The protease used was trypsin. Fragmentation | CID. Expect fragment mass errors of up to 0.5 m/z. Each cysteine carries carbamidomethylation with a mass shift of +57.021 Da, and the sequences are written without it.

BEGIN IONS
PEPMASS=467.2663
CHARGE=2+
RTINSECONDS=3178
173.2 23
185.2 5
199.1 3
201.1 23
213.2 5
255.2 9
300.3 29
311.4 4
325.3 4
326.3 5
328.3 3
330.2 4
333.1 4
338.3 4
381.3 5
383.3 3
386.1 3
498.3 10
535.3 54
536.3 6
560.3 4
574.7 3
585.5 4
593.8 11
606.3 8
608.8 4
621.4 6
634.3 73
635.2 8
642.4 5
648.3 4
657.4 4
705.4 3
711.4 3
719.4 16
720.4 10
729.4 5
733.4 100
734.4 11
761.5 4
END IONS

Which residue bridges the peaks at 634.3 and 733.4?
Gap of 99.1 observed, consistent with residue mass 99.1 for valine (V).

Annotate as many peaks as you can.
535.3: y5, 634.3: y6, 733.4: y7, 201.1: b2, 300.3: b3, 498.3: b5, 585.5: b6, 381.3: b4-H2O, 173.2: a2, 536.3: y5 iso1, 635.2: y6 iso1, 734.4: y7 iso1

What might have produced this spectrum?
SLVVVSSDK
Match confidence: 0.99
Competing matches: none found

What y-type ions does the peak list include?
y5, y6 and y7.

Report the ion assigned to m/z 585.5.
For m/z 585.5, the assignment is b6: the first 6 residues (SLVVVS), charge 1+.

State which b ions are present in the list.
b2, b3, b5 and b6.